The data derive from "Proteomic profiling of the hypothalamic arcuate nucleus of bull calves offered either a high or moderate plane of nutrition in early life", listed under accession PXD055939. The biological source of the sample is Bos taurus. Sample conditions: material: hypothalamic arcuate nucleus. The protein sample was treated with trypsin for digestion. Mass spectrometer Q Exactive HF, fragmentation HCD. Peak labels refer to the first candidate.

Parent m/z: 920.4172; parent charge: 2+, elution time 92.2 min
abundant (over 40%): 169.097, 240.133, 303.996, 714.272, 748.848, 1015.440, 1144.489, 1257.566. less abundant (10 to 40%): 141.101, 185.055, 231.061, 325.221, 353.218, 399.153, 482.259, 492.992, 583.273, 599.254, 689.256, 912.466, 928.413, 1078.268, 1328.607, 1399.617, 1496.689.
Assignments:
599.25	y4
714.27	y5 +D
928.41	y7 +TI
1015.44	y8 +S
1144.49	y9 +E
1257.57	y10 +L
1328.61	y11 +A
1399.62	y12 +A
1496.69	y13 +P
748.85	y13 2+
231.06	b2 +DD
583.27	b6
141.10	internal-PA-CO
169.10	internal-PA
240.13	internal-PAA
353.22	internal-LPAA
482.26	internal-PAALE
Peptide: DDLPAALESTIDC[Carbamidomethyl]YEK (99%)
Modifications: carbamidomethylation on C13 | Elemental formula: C78H122N18O31S | Calculated monoisotopic mass: 1838.8244 Da | Share of listed intensity explained: 76% | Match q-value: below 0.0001 | From protein: Leucine-rich PPR motif-containing protein, mitochondrial (LRPPRC, A0AAA9SR44) | Observed mass: 1838.820 Da